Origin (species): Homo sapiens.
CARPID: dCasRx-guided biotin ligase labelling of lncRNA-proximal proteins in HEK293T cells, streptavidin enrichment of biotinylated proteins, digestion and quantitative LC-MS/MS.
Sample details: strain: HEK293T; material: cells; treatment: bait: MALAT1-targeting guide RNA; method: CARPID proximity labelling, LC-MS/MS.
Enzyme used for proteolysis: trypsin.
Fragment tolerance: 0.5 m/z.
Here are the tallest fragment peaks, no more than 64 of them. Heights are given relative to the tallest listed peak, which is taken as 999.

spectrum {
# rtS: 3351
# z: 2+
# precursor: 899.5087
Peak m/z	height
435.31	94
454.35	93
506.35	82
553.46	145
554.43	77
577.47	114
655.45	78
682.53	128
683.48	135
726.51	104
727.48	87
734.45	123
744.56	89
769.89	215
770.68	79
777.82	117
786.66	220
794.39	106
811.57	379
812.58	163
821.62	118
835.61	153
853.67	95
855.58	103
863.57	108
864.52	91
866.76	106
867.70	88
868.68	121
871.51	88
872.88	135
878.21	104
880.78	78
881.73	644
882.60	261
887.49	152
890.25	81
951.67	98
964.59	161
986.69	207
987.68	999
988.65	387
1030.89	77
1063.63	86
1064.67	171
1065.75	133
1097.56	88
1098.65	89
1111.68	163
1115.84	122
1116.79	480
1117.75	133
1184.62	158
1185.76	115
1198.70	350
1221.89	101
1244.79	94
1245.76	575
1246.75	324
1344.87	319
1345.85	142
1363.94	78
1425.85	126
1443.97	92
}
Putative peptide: LLQVVEEPQ(deam)ALAAFLR
Confidence: fairly confident, 90%
Formula: C83H136N20O24
Bond coverage: 9 of 15
Protein match: Glutamate-rich WD repeat-containing protein 1 (GRWD1, Q9BQ67)
Organism: Homo sapiens
Observed mass: 1797.003 Da
Matched peaks:
  435.31 y3
  454.35 b4
  506.35 y4
  553.46 b5
  577.47 y5
  682.53 b6
  744.56 y7-NH3
  786.66 y14++
  811.57 b7
  812.58 b7 13C
  987.68 y9
  988.65 y9 13C
  1098.65 y10-H2O
  1116.79 y10
  1117.75 y10 13C
  1221.89 b11
  1245.76 y11
  1246.75 y11 13C
  1344.87 y12
  1363.94 b13
  1425.85 y13-H2O
  1443.97 y13